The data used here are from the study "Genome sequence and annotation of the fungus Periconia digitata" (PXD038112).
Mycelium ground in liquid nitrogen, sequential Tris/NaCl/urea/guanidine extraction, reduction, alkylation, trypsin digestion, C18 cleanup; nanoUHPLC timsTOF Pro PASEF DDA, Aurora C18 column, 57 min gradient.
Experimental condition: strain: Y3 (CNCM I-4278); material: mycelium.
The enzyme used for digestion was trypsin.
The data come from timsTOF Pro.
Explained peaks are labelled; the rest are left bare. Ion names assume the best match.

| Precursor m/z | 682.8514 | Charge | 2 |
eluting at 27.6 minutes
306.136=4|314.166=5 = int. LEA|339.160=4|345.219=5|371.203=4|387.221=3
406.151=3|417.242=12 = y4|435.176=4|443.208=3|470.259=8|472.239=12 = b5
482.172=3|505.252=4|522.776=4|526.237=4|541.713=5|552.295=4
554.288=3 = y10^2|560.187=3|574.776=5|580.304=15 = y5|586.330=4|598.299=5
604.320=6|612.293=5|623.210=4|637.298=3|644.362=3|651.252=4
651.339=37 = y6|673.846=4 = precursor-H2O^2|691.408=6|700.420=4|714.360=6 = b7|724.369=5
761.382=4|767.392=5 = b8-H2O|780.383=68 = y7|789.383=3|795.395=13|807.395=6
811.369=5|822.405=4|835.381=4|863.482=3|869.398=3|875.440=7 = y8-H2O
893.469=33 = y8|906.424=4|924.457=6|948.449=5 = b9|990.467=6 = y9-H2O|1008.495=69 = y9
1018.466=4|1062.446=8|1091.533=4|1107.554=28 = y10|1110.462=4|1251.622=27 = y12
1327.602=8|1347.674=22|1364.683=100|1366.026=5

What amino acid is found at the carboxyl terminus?
Lysine, written K.

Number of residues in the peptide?
Length: 13 residues.

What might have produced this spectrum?
LGSVDLEAYAAQK
Estimated probability: 0.99

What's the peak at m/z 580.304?
Peak at m/z 580.304, assigned y5: the last 5 residues (YAAQK), charge 1+.

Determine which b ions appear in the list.
b5, b7 and b9.